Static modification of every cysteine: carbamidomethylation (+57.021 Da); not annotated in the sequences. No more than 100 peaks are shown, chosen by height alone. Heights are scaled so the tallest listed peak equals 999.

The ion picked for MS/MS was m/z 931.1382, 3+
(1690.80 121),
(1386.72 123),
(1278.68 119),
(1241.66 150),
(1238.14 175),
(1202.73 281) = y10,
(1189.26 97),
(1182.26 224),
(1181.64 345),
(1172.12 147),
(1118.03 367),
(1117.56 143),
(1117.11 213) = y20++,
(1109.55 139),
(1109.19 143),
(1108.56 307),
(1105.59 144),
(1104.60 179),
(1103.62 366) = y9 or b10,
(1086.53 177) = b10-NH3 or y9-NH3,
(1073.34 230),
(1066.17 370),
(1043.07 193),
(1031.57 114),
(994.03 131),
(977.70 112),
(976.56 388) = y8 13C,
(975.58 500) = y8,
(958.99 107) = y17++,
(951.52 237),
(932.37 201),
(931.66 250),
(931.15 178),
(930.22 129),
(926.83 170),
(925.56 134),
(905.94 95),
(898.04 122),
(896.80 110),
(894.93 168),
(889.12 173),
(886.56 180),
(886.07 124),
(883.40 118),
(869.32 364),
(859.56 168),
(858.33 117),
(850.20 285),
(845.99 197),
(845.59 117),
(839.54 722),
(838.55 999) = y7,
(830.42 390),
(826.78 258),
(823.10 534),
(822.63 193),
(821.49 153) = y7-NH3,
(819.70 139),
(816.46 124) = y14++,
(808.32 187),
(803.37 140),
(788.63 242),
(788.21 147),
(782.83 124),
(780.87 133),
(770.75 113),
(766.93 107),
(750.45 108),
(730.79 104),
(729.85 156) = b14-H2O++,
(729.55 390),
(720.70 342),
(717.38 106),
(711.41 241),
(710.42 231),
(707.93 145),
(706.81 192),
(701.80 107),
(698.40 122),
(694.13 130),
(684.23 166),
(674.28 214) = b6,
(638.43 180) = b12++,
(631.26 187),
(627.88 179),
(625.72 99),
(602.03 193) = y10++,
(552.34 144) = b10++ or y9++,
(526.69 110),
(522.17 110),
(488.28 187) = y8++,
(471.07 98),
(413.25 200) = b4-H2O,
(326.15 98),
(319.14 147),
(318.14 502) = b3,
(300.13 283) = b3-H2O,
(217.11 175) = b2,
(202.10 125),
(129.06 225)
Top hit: SETLKDNSEVGDNSLVQHPNRPLNK [99%]
Theoretical neutral mass: 2790.3896 Da
Backbone bonds with an ion: 10 of 24
From protein: Translation initiation factor IF-2 (infB, Q10XM3)
Position in protein: 140-164
Protein's organism: Trichodesmium erythraeum
Measured neutral mass: 2790.393 Da
Residues the ladder does not order: S1-E2, L4-K5, N7-S8, E9-G11, N13-L15, V16-Q17, P19-K25

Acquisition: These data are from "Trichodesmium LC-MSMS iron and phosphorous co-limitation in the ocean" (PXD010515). The analysed material came from Trichodesmium erythraeum IMS101. Digestion protease: trypsin. Source instrument: Orbitrap Fusion. The fragment scans are low resolution (about ±0.5 m/z).